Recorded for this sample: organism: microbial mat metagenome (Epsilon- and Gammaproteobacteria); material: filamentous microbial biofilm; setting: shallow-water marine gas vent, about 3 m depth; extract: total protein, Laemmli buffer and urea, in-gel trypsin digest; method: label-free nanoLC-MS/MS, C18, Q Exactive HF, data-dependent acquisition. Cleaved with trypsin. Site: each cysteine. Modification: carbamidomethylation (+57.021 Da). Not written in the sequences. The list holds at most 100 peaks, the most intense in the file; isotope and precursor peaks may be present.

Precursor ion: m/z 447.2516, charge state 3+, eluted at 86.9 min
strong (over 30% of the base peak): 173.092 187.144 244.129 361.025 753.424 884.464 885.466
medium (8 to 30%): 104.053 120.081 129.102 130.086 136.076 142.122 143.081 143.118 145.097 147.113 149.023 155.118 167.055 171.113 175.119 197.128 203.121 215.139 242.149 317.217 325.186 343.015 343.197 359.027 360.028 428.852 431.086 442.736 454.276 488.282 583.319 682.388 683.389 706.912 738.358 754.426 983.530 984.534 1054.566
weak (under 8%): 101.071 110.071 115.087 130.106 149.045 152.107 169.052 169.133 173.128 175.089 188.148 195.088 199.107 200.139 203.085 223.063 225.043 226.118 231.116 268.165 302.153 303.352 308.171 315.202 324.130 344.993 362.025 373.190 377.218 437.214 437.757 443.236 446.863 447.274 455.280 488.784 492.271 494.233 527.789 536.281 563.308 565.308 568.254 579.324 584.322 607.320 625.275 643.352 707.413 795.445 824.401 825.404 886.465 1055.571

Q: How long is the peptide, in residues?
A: The peptide is 13 residues long.

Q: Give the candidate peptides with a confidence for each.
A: ITAAVMAVEHGLK, probability 0.99

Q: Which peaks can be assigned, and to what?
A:
y1 147.113
y3 317.217
y4 454.276
y5 583.319
y6 682.388
y7 753.424
y7^2 377.218
y8 884.464
y8^2 442.736
y9 983.530
y9^2 492.271
y10 1054.566
y10^2 527.789
y11^2 563.308
b2 215.139
y1-H2O 129.102
y1-NH3 130.086
y5-H2O 565.308
b2-H2O 197.128
b3-H2O 268.165
a2 187.144
TAA-H2O internal 226.118
AAV internal 242.149
TAA internal 244.129
AVM internal 302.153
HGL internal 308.171
EHG internal 324.130
TAAV internal 343.197
AAVM internal 373.190
AVEH internal 437.214
Imm-M 104.053
Imm-H 110.071
y1-H2O M+1 130.106
a2 M+1 188.148
y8^2 M+1 443.236
y4 M+1 455.280
y5 M+1 584.322
y6 M+1 683.389
y7 M+1 754.426
y8 M+1 885.466
y8 M+2 886.465
y9 M+1 984.534
y10 M+1 1055.571

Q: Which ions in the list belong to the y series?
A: y1, y3, y4, y5, y6, y7, y8, y9, y10 and y11.

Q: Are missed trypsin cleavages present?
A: Missed cleavages: none.